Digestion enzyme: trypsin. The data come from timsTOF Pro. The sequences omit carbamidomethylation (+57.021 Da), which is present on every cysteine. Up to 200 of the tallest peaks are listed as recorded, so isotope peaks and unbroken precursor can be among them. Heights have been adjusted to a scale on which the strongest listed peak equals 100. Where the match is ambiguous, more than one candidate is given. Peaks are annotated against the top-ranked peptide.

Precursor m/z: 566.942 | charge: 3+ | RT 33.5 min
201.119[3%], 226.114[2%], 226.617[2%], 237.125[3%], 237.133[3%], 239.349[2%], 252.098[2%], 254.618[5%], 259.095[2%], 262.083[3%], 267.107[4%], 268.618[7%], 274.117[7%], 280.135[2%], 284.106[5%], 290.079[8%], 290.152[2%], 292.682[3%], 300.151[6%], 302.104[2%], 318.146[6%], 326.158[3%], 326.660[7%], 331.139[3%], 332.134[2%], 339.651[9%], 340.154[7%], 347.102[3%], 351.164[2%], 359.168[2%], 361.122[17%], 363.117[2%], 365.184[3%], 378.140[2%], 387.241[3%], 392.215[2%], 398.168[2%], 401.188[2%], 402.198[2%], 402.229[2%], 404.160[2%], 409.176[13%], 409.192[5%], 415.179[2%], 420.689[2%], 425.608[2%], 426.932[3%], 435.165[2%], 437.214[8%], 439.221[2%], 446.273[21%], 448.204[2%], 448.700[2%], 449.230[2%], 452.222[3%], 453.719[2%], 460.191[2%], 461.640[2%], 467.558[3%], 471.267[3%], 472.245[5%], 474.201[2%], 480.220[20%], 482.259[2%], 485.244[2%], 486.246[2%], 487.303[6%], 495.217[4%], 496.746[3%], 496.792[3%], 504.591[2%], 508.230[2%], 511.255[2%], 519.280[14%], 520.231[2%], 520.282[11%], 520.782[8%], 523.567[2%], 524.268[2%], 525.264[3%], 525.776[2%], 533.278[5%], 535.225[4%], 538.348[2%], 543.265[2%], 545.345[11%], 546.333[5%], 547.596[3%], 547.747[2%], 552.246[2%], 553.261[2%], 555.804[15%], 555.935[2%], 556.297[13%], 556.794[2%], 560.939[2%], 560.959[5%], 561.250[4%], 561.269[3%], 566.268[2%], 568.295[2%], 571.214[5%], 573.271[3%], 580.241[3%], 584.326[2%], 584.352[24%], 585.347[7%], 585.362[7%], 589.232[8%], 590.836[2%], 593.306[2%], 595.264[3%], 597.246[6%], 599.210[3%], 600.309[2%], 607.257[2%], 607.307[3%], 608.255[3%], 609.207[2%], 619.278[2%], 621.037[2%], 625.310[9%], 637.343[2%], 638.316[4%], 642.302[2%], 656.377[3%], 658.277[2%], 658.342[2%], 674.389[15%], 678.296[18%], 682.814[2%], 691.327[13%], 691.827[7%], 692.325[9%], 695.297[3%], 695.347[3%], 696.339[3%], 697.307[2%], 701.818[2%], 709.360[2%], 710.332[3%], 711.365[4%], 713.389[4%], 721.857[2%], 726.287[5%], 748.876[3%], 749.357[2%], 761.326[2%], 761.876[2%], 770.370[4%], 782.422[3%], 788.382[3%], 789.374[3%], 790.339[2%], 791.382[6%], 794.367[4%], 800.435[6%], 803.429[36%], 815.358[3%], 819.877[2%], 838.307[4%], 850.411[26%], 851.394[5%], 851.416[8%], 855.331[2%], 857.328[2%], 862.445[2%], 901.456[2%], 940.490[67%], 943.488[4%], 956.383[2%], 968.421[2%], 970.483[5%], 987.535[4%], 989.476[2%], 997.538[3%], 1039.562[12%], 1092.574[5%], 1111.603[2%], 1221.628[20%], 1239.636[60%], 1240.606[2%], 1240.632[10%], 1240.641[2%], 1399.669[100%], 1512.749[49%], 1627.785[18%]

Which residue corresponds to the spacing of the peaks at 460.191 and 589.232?
Delta = 129.041; match: glutamate (E) (residue mass 129.043).

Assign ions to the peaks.
446.27 = y4; 545.35 = y5 +V; 674.39 = y6 +E; 803.43 = y7 +E; 940.49 = y8 +H; 1039.56 = y9 +V; 555.80 = y10^2+ +A; 1239.64 = y11 +E; 1399.67 = y12 +C; 1512.75 = y13 +L; 1627.79 = y14 +D; 543.27 = y14^3+; 460.19 = b4; 589.23 = b5 +E; 448.70 = b8^2+ +AVH; 656.38 = y6-H2O; 1092.57 = y10-H2O; 1221.63 = y11-H2O; 691.33 = y12-H2O^2+; 571.21 = b5-H2O; 560.94 = parent-H2O^3+; 259.10 = internal EE; 361.12 = internal CEA; 437.21 = internal EAVH; 474.20 = internal LCEA; 561.27 = parent-H2O^3+ 13C; 691.83 = y12-H2O^2+ 13C; 692.33 = y12-H2O^2+ 13C2; 1240.63 = y11 13C; 1240.64 = y11 13C

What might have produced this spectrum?
1. ADLCEAVHEEVGLTR: confident
Likely co-fragmented peptide: MAAHITYLSEPALQR (3+), giving 487.30 = y4; 524.27 = b5; 584.35 = y5; 788.38 = b7; 800.44 = y7